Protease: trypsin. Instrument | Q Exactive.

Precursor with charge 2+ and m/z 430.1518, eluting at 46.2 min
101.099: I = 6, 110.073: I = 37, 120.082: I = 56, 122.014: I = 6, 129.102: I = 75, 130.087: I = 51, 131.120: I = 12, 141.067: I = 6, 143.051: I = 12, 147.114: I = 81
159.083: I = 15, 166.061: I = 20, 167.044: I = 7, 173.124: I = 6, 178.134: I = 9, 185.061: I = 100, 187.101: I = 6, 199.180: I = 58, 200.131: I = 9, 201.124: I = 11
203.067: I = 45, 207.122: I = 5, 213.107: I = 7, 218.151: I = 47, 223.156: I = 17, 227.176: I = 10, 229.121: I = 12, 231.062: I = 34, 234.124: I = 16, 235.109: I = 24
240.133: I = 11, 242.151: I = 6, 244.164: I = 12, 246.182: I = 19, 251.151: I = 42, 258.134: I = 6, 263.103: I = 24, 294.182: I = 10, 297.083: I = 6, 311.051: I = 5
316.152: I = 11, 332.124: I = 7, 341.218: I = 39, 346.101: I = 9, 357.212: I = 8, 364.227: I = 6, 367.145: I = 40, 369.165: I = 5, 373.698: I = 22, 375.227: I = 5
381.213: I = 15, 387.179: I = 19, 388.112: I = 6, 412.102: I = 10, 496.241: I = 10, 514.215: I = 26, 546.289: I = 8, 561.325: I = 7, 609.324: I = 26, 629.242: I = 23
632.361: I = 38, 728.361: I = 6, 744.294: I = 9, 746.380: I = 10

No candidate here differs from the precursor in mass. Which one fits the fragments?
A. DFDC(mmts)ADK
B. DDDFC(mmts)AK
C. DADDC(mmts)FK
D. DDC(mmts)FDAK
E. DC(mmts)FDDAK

Candidate B.

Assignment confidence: secure, 98%
Fragment ions: {"147.114": "y1", "218.151": "y2", "367.145": "y3", "514.215": "y4", "629.242": "y5", "231.062": "b2", "129.102": "y1-H2O", "130.087": "y1-NH3", "201.124": "y2-NH3", "203.067": "a2", "412.102": "internal-DFC(mmts)", "120.082": "F immonium"}